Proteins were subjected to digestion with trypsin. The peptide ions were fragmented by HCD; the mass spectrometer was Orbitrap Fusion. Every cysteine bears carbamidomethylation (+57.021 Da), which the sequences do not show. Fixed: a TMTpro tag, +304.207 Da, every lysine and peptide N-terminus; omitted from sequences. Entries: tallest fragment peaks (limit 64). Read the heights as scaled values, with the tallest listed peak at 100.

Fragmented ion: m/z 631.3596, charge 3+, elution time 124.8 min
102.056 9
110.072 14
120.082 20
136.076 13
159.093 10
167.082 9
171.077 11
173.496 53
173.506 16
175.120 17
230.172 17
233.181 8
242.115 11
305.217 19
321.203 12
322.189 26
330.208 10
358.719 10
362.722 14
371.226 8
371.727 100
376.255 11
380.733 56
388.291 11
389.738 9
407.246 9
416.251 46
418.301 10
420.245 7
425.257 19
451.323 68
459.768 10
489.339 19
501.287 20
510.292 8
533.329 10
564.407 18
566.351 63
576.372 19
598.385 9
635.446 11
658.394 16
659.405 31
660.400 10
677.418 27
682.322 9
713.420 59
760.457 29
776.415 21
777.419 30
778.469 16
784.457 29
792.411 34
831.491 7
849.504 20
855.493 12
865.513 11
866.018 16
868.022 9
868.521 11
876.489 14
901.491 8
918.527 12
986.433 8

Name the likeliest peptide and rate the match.
ALSTTASTAAFDK 0.99

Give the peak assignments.
| m/z | ion |
|---|---|
| 451.323 | y1 |
| 566.351 | y2 |
| 713.420 | y3 |
| 784.457 | y4 |
| 855.493 | y5 |
| 376.255 | b1 |
| 489.339 | b2 |
| 576.372 | b3 |
| 677.418 | b4 |
| 778.469 | b5 |
| 849.504 | b6 |
| 659.405 | b4-H2O |
| 760.457 | b5-H2O |
| 831.491 | b6-H2O |
| 918.527 | b7-H2O |
| 120.082 | imm(F) |
| 305.217 | tag ion |

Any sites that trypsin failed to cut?
No missed cleavages.

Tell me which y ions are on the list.
y1, y2, y3, y4 and y5.

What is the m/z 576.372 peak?
You are looking at b3 at m/z 576.372, which corresponds to the first 3 residues (ALS), charge 1+.

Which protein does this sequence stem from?
Selenocysteine-specific elongation factor (Eefsec, Q9JHW4), residues 26 to 38.